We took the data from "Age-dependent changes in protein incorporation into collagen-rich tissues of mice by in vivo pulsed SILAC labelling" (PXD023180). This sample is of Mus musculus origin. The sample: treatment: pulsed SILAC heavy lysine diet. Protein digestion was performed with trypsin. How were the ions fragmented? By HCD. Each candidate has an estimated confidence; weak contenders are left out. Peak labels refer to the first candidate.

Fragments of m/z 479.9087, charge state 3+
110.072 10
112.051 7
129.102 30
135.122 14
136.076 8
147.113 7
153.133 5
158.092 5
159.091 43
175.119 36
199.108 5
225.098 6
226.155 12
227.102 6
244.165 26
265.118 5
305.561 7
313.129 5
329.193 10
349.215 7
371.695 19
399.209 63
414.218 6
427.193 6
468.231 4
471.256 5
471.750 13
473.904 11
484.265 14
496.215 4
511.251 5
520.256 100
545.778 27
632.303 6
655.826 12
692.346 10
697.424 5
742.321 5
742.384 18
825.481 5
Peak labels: 175.12 y1 | 399.21 y3 | 414.22 b7^2 | 520.26 b9^2 | 632.30 b11^2 | 158.09 y1-NH3 | 545.78 y9-NH3^2 | 313.13 b3-H2O | 511.25 b9-H2O^2 | 473.90 precursor-H2O^3 | 225.10 internal SH | 110.07 immonium H | 159.09 immonium W
Likeliest peptide: GSWPSRRPN[Deamidated]SHR
Match confidence: low, 40%
Other possibilities: none